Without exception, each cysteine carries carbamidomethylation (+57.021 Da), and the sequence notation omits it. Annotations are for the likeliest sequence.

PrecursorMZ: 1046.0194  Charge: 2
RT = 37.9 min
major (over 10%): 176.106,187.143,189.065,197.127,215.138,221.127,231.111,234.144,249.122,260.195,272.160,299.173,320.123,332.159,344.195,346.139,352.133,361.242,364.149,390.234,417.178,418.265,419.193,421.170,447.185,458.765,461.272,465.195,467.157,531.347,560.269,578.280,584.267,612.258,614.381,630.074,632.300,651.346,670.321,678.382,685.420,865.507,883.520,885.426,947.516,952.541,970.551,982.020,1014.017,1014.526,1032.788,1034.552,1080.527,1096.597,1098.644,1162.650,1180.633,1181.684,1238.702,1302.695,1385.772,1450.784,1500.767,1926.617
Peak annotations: 260.195 [y2 +IK] | 361.242 [y3 +T] | 418.265 [y4 +G] | 531.347 [y5 +L] | 678.382 [y6 +M[+15.9949]] | 947.516 [y9 +PTA] | 1034.552 [y10 +S] | 1162.650 [y11 +K] | 215.138 [b2 +IT] | 578.280 [b5 +FTD] | 614.381 [y6-CH4SO] | 685.420 [y7-CH4SO] | 883.520 [y9-CH4SO] | 970.551 [y10-CH4SO] | 1098.644 [y11-CH4SO] | 1302.695 [y13-CH4SO] | 197.127 [b2-H2O] | 344.195 [b3-H2O] | 560.269 [b5-H2O] | 1080.527 [b10-CH4SO] | 187.143 [a2] | 272.160 [int LGT] | 320.123 [int DFG] | 346.139 [int FTD-H2O] | 352.133 [int FGM[+15.9949]] | 364.149 [int FTD] | 417.178 [int PTAM[+15.9949]] | 419.193 [int M[+15.9949]LGT] | 421.170 [int TDFG] | 465.195 [int TFTD] | 467.157 [int DFGM[+15.9949]]
Possible identities:
#1 ITFTDFGM[+15.9949]KSPTAM[+15.9949]LGTIK - firm, 99%
Mods: oxidation on M8 and oxidation on M14 | Molecular formula: C93H151N21O29S2 | Mass error: -8.9 ppm | Explained intensity: 63% | Protein's organism: Flavobacterium johnsoniae

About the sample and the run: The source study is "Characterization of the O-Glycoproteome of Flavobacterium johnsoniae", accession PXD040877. Material from Flavobacterium johnsoniae UW101 was analysed. Sample details: strain: UW101; material: soluble fraction; extract: SDS-PAGE gel bands, trypsin digest. Digested with trypsin. Instrument of acquisition: Orbitrap Fusion Lumos.